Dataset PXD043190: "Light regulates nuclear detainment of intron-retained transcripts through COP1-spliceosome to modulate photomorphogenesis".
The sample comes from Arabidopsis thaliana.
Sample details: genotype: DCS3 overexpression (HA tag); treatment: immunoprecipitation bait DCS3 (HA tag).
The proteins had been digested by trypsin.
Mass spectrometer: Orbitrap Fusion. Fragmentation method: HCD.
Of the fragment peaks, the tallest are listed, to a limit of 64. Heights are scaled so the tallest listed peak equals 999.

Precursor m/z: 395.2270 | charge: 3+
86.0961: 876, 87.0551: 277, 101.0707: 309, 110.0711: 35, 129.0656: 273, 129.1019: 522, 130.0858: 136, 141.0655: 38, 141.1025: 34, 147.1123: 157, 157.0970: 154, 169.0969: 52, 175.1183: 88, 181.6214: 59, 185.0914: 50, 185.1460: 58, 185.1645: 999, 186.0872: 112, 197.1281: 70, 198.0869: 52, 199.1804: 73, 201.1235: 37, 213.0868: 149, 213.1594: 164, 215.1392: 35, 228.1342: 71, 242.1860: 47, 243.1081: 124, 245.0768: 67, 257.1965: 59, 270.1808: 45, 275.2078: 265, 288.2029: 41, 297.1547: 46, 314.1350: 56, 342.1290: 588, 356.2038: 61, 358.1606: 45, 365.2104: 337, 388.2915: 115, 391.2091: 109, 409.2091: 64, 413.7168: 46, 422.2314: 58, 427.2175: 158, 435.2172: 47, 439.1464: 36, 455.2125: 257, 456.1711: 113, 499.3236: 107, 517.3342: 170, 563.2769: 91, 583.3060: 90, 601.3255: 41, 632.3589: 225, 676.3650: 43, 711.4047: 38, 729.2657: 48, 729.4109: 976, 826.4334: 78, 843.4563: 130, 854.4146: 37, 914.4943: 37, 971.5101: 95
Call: LVGANPDEIKK
ID confidence: secure, 99%
Also possible: none in contention
Modified residues: none | Calculated monoisotopic mass: 1182.6608 Da | Error: -1.4 ppm | Bonds covered: 9 of 10 | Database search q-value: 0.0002 | From protein: Thioredoxin-like protein CXXS1 (CXXS1, Q8LDI5) | Residues: 93-103 | Observed mass: 1182.659 Da | Order taken from the database: L1-V2
Ions assigned: immonium L/I 86.10 | immonium N 87.06 | int GA-CO 101.07 | int GA 129.07 | y1-H2O 129.10 | y1-NH3 130.09 | y1 147.11 | int VG 157.10 | int PD-CO 185.09 | a2 185.16 | int AN 186.09 | int PD 213.09 | b2 213.16 | int VGA 228.13 | a3 242.19 | int GAN 243.11 | int DE 245.08 | y2-H2O 257.20 | b3 270.18 | y2 275.21 | int PDE 342.13 | y6-H2O++ 356.20 | int DEI 358.16 | y6++ 365.21 | y3 388.29 | y7-NH3++ 413.72 | y7++ 422.23 | int PDEI 455.21 | int NPDE 456.17 | y4-H2O 499.32 | y4 517.33 | int PDEIK 583.31 | y5 632.36 | y6-H2O 711.40 | y6 729.41 | y7-NH3 826.43 | y7 843.46 | y8 914.49 | y9 971.51